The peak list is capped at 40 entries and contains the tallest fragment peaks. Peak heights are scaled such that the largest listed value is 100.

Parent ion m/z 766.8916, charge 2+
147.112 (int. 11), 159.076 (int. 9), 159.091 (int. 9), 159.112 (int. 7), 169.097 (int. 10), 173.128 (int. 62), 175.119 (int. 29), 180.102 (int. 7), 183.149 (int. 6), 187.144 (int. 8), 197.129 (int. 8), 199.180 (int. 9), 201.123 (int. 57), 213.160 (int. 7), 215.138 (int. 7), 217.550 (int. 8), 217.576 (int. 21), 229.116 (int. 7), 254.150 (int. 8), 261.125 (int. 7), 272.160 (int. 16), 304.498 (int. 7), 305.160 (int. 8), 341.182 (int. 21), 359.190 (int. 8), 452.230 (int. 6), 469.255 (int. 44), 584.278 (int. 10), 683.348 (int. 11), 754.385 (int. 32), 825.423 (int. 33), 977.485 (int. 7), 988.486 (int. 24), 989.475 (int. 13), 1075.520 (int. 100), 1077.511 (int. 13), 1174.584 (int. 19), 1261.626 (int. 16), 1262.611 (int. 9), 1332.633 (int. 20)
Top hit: SLASVSYAAVDFFR (very high)
Chemical formula: C71H105N17O21; Monoisotopic mass: 1531.7671 Da; Intensity explained: 72%; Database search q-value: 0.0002; From protein: ATP-dependent RNA helicase DDX50 (DDX50, Q9BQ39); Position in protein: 533-546; Species: Homo sapiens; Residues whose order the peaks leave open: S1-L2
Identified fragments: 159.076 [AS internal], 173.128 [a_2], 175.119 [y_1], 201.123 [b_2], 254.150 [b_3-H2O], 272.160 [b_3], 305.160 [y_2-NH3], 341.182 [b_4-H2O], 359.190 [b_4], 452.230 [y_3-NH3], 469.255 [y_3], 584.278 [y_4], 683.348 [y_5], 754.385 [y_6], 825.423 [y_7], 988.486 [y_8], 1075.520 [y_9], 1174.584 [y_10], 1261.626 [y_11]

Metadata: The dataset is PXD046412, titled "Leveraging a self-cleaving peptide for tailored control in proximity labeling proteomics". The analysed material came from Homo sapiens. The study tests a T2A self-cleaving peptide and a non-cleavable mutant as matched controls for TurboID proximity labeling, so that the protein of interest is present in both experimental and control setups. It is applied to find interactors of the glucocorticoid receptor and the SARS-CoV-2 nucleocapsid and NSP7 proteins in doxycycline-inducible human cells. The sample: material: cells; extract: streptavidin pull-down of biotinylated proteins. Enzyme used for proteolysis: trypsin. Instrument: Q Exactive HF. Charge deconvolution was applied to those fragments whose charge was readable.